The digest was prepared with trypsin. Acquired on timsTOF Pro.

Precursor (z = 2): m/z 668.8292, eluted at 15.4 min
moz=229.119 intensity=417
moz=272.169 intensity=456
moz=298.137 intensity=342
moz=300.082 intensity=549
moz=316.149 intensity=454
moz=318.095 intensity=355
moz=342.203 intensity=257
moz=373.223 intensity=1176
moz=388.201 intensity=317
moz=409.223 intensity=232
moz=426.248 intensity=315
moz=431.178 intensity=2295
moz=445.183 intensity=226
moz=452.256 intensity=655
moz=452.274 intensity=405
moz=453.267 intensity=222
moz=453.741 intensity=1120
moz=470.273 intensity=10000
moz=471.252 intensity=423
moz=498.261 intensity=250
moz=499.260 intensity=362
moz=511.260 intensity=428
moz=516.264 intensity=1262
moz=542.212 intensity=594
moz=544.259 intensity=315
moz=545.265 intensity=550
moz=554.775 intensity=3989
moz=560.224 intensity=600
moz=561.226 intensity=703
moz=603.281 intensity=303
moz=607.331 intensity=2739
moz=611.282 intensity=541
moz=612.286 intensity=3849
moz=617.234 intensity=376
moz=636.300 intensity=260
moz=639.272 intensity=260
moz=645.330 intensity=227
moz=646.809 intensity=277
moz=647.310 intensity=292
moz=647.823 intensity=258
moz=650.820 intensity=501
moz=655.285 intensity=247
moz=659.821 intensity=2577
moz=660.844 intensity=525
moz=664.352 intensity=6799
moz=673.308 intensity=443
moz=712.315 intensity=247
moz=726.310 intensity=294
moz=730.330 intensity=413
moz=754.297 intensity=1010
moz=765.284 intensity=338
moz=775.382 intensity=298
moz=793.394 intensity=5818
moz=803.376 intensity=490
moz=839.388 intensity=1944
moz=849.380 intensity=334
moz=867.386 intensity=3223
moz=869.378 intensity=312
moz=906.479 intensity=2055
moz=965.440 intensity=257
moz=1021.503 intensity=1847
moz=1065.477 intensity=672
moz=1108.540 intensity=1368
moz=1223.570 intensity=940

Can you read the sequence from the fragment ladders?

Precursor m/z = 668.8292, charge = 2+, neutral mass = 1335.644 Da.

With water plus a proton (19.018) as the starting point, the y ladder from the C-terminus reads:
y2 272.169: +253.151 = a mass that would fit P + R
y3 373.223: +101.054 = T
y4 470.273: +97.050 = P
y5 607.331: +137.058 = H
y6 664.352: +57.021 = G
y7 793.394: +129.042 = E
y8 906.479: +113.085 = L/I
y9 1021.503: +115.024 = D
y10 1108.540: +87.037 = S
y11 1223.570: +115.030 = D
End of the y ladder to MH+: 113.08 = L/I

b ladder, starting at 1.007 for a proton, read from the N-terminus:
b2 229.119: +228.112 = a mass that would fit D + L/I, or E + V, or M + P
b3 316.149: +87.030 = S
b4 431.178: +115.029 = D
b5 544.259: +113.081 = L/I
b6 673.308: +129.049 = E
b7 730.330: +57.022 = G
b8 867.386: +137.056 = H
b10 1065.477: +198.091 = a mass that would fit P + T
Last b ion to whole peptide (MH+, less water): 253.16 = a mass that would fit P + R

Together the steps give LDSDLEGHPT[253.151 Da], with each open stretch written as its mass. L stands for leucine or isoleucine, which have the same mass.

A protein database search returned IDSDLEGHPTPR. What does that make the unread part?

PR accounts for the 253.151 gap (calc. 253.154).
The peptide's calculated mass is 1335.642 Da.

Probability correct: 0.99
Peak assignments: 272.169 is y2 +PR | 373.223 is y3 +T | 470.273 is y4 +P | 607.331 is y5 +H | 664.352 is y6 +G | 793.394 is y7 +E | 906.479 is y8 +L | 453.741 is y8++ | 1021.503 is y9 +D | 511.260 is y9++ | 1108.540 is y10 +S | 554.775 is y10++ | 1223.570 is y11 +D | 612.286 is y11++ | 229.119 is b2 +ID | 316.149 is b3 +S | 431.178 is b4 +D | 544.259 is b5 +L | 673.308 is b6 +E | 730.330 is b7 +G | 867.386 is b8 +H | 1065.477 is b10 +PT | 452.256 is y4-H2O | 775.382 is y7-H2O | 388.201 is y7-H2O++ | 603.281 is y11-H2O++ | 298.137 is b3-H2O | 655.285 is b6-H2O | 712.315 is b7-H2O | 849.380 is b8-H2O | 516.264 is a5 | 839.388 is a8 | 659.821 is precursor-H2O++ | 300.082 is internal DSD-H2O | 318.095 is internal DSD